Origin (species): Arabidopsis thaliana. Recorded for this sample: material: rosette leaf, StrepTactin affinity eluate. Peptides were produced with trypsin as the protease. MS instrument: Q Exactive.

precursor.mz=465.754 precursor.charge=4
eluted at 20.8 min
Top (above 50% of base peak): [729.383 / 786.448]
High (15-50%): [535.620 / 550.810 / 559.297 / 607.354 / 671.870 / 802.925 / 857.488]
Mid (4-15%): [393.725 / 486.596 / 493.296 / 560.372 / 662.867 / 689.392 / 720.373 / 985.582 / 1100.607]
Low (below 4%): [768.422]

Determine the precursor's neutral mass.
In daltons, 1858.987, from (m/z − 1.00728) × 4.

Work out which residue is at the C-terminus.
Residue: arginine (R).

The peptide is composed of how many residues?
Peptide length = 16 residues.

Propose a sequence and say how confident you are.
AIAFDEIDKAPEEKKR
Est. probability: 0.99

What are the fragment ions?
689.39 y5, 786.45 y6 +P, 393.73 y6++, 857.49 y7 +A, 985.58 y8 +K, 493.30 y8++, 1100.61 y9 +D, 550.81 y9++, 607.35 y10++ +I, 671.87 y11++ +E, 729.38 y12++ +D, 486.60 y12+++, 802.93 y13++ +F, 535.62 y13+++, 559.30 y14+++ +A, 768.42 y6-H2O, 662.87 y11-H2O++, 720.37 y12-H2O++